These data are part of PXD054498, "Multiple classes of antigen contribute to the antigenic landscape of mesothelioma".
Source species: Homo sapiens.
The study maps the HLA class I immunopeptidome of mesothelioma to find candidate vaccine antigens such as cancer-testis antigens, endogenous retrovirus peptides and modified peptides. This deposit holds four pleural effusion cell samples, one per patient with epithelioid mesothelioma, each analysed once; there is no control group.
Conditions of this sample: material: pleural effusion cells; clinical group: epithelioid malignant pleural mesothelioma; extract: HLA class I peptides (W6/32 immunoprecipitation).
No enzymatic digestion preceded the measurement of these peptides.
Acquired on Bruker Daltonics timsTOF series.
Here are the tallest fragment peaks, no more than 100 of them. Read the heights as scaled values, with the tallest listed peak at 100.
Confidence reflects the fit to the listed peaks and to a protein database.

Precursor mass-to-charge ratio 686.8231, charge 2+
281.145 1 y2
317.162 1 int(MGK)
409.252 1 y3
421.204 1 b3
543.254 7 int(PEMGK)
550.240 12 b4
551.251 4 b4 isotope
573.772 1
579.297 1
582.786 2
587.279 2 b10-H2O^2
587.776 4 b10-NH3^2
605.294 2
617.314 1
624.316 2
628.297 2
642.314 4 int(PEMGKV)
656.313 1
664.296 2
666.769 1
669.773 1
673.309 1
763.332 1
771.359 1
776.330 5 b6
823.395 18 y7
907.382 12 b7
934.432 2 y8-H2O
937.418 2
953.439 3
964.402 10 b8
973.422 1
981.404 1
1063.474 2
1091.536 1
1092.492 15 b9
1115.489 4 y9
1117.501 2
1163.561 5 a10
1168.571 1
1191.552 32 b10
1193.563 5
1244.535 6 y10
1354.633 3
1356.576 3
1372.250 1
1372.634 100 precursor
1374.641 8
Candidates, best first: {"KEYEPEMGKVY": "99%"}
PTMs: none
Monoisotopic mass: 1371.6381 Da
Error: -4.7 ppm
Share of listed intensity explained: 82%
Precursor neutral mass: 1371.632 Da
Order taken from the database: P5-E6